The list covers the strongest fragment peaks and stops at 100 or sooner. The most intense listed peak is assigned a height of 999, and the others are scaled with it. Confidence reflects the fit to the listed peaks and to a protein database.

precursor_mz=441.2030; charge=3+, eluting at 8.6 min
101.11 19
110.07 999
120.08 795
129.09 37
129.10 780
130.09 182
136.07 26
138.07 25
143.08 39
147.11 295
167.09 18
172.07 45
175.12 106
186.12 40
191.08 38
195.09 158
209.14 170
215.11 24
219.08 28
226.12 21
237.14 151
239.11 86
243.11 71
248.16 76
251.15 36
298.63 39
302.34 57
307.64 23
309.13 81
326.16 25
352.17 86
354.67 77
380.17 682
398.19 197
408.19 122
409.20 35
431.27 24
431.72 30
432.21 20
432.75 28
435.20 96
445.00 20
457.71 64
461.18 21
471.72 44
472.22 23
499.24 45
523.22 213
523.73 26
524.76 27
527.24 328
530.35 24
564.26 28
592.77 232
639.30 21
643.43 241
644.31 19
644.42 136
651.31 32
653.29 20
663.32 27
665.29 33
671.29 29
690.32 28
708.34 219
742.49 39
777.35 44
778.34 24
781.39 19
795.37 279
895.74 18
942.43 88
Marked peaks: 147.11: y1, 248.16: y2, 408.19: y3, 523.22: y4, 651.31: y5, 326.16: y5^2, 708.34: y6, 354.67: y6^2, 795.37: y7, 398.19: y7^2, 942.43: y8, 471.72: y8^2, 564.26: y11^2, 592.77: y12^2, 195.09: b2, 309.13: b4, 380.17: b5, 527.24: b6, 307.64: b7^2, 671.29: b8, 457.71: b10^2, 129.10: y1-H2O, 130.09: y1-NH3, 690.32: y6-H2O, 777.35: y7-H2O, 778.34: y7-NH3, 298.63: b7-H2O^2, 653.29: b8-H2O, 167.09: a2, 352.17: a5, 499.24: a6, 435.20: prec-H2O^3, 172.07: int(GGG), 186.12: int(GK), 243.11: int(GGGA), 461.18: int(GKDC(+57.02)), 101.11: imm(K), 110.07: imm(H), 120.08: imm(F)
Candidates, best first:
- HGGGAFSGKDC(+57.02)TK	near certain, 99%
Modified residues: carbamidomethylation on C11
Intensity explained: 80%
Bonds covered: 11 of 12
Residues whose order the peaks leave open: none

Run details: Enzymatic digestion was performed using trypsin.